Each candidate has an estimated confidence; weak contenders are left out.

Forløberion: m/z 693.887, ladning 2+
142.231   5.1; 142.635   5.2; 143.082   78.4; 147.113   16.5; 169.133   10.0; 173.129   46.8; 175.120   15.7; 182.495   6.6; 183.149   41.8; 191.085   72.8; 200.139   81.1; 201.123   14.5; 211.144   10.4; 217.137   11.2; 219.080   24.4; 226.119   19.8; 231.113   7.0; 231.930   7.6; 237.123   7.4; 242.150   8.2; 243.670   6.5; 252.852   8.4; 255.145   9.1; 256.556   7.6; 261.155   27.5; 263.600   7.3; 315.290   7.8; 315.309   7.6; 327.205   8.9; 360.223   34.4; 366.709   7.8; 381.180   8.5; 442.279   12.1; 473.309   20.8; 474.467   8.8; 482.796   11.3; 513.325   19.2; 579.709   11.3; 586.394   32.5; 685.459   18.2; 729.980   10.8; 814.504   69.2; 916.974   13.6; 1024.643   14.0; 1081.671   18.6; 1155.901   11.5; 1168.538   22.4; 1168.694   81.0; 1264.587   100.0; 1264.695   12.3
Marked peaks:
  147.113 y1 +K
  261.155 y2 +N
  360.223 y3 +V
  473.309 y4 +L
  586.394 y5 +L
  685.459 y6 +V
  814.504 y7 +E
  1024.643 y9 +PI
  1081.671 y10 +G
  1168.694 y11 +S
  219.080 b2 +SM
  191.085 a2
  327.205 internal LVN
Candidates:
- SMSGPIEVLLVNK 0.99
Chemical formula: C61H107N15O19S | Theoretical neutral mass: 1385.7588 Da | Matched intensity: 39% | Bond coverage: 10 of 12 | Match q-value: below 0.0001 | From protein: Transcription factor E2F4 (E2f4, Q8R0K9) | Protein positions: 185-197 | Protein's organism: Mus musculus | Observed mass: 1385.759 Da | Residues whose order the peaks leave open: S1-M2, P5-I6

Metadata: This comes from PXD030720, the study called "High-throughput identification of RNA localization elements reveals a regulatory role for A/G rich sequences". Sampled organism(s): Mus musculus. Sample details: material: RNA pull-down eluate from differentiated neuronal cell lysate; extract: desthiobiotinylated RNA affinity purification. Protease: trypsin. For these measurements the instrument was Q Exactive HF. The peak lists were processed by MaxQuant, which moves fragments of known charge to their 1+ m/z.